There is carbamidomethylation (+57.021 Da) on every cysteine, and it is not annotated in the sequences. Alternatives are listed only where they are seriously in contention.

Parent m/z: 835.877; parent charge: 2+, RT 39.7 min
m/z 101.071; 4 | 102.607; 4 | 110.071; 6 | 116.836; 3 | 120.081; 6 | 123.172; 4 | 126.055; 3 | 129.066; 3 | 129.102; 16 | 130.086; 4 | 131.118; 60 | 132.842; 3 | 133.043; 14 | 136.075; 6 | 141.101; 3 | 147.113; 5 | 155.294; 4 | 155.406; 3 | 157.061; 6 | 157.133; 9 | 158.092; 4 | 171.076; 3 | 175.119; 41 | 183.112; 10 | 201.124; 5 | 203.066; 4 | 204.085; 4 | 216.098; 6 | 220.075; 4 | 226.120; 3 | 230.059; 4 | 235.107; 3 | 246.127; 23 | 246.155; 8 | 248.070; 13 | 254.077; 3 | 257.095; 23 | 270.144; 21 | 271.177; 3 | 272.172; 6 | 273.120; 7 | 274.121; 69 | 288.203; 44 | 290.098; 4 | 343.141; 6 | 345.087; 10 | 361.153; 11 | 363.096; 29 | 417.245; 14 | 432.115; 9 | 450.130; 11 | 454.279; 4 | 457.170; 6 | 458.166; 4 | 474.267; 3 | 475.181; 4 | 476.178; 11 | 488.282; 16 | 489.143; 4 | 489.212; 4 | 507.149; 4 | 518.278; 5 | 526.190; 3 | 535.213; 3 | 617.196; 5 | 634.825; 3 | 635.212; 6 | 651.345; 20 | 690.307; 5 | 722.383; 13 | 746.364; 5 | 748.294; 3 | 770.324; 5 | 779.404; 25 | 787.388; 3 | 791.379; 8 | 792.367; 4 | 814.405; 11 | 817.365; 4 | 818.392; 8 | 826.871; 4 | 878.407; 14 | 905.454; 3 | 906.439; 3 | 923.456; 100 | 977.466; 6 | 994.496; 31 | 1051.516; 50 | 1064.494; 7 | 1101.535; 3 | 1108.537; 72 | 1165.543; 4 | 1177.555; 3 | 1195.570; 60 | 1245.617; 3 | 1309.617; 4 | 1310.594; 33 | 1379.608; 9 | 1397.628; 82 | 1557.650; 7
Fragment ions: y1+ +R 175.119 | y2+ +I 288.203 | y3+ +E 417.245 | y4+ +A 488.282 | y5+ +Y 651.345 | y6+ +A 722.383 | y7+ +G 779.404 | y9+ +SG 923.456 | y10+ +A 994.496 | y11+ +G 1051.516 | y12+ +G 1108.537 | y13+ +S 1195.570 | y14+ +D 1310.594 | y15+ +S 1397.628 | y16+ +C 1557.650 | b2+ +IC 274.121 | b3+ +S 361.153 | b4+ +D 476.178 | b8+ 748.294 | y1-NH3+ 158.092 | y2-NH3+ 271.177 | y9-H2O+ 905.454 | y9-NH3+ 906.439 | y10-NH3+ 977.466 | y13-H2O+ 1177.555 | y15-H2O+ 1379.608 | y15-H2O++ 690.307 | y16-H2O++ 770.324 | b3-H2O+ 343.141 | b4-H2O+ 458.166 | a2+ 246.127 | precursor-H2O++ 826.871 | internal GA-CO 101.071 | internal GA 129.066 | internal SD 203.066 | internal GAS 216.098 | internal CS-CO 220.075 | internal CS-H2O 230.059 | internal AY 235.107 | internal CS 248.070 | internal SGGA 273.120 | internal SDS 290.098 | internal CSD-H2O 345.087 | internal CSD 363.096 | internal CSDS 450.130 | Imm-C(cam) 133.043 | Imm-Y 136.075
Best hit: ICSDSGGASGGAYAEIR
Assignment confidence: almost certain, 99%
Chemical formula: C67H107N21O27S
Explained intensity: 71%
Bonds covered: 15 of 16
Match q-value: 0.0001
Measured neutral mass: 1669.739 Da
Order not fixed by the main ion series: S9-G10

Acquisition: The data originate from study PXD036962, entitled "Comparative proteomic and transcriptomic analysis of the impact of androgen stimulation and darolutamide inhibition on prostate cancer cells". Organism(s): Homo sapiens. Protease: trypsin. Acquired on Q Exactive Plus with HCD.